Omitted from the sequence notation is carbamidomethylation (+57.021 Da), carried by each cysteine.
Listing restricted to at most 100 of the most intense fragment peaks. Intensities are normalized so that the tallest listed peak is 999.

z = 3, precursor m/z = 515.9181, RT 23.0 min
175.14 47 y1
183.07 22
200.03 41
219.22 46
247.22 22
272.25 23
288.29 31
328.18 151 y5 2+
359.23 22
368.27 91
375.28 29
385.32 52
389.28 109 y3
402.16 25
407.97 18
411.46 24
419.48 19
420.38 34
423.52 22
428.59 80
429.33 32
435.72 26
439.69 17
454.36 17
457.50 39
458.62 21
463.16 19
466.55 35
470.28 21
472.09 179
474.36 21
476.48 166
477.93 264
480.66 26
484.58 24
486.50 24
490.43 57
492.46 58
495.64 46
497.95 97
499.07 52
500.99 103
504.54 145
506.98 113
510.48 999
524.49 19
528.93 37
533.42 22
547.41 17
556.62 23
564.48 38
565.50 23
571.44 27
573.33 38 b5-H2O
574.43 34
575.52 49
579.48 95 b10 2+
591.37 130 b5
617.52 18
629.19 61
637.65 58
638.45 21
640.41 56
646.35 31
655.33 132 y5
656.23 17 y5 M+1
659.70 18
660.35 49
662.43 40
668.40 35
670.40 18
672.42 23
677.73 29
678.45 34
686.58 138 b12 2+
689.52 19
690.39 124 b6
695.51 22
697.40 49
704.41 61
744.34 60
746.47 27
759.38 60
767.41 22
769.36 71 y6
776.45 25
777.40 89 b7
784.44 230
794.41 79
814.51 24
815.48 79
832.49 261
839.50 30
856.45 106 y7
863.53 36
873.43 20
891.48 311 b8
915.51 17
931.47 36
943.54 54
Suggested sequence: DRFATVSNHEVDR
Posterior probability: 0.99
PTMs: none
Error: -0.5 ppm
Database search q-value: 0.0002

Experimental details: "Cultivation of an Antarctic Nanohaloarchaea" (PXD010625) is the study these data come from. Experimental condition: run type: fraction series; organism: Candidatus Nanohaloarchaeum antarcticus with Halorubrum lacusprofundi (enrichment co-culture); material: cells (whole cell protein extract); extract: SDS-PAGE gel slice, in-gel trypsin digest; fraction: gel slice 52-95 kDa. The proteins were cleaved with trypsin. Spectra from Orbitrap Fusion Lumos. Expect fragment mass errors of up to 0.5 m/z.